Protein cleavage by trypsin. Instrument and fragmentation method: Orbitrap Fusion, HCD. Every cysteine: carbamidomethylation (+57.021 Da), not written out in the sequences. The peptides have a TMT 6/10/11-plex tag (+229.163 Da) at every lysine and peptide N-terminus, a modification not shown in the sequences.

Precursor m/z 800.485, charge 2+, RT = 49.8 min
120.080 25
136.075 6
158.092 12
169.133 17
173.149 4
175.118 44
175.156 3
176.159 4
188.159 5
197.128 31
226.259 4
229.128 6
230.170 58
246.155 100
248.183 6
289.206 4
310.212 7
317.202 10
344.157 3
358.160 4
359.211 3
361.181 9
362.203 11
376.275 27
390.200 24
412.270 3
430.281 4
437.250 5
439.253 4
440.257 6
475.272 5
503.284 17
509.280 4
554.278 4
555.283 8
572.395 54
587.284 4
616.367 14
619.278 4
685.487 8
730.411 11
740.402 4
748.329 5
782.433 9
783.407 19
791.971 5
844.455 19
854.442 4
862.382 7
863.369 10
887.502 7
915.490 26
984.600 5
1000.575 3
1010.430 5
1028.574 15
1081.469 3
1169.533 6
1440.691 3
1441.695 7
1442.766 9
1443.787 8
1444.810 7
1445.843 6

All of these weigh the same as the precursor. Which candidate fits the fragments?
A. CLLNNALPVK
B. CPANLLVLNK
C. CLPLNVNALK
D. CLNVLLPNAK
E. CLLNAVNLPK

CLLNNALPVK, option A. The b and y ion matches total 10 for A, 2 for B, 3 for C, 3 for D and 6 for E.

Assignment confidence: secure, 99%
Peak identities: [(376.275, "y1"), (572.395, "y3"), (984.600, "y7"), (390.200, "b1"), (503.284, "b2"), (616.367, "b3"), (730.411, "b4"), (844.455, "b5"), (915.490, "b6"), (1028.574, "b7"), (362.203, "a1"), (1000.575, "a7"), (791.971, "p-NH3++"), (310.212, "internal LPV"), (230.170, "cleaved tag")]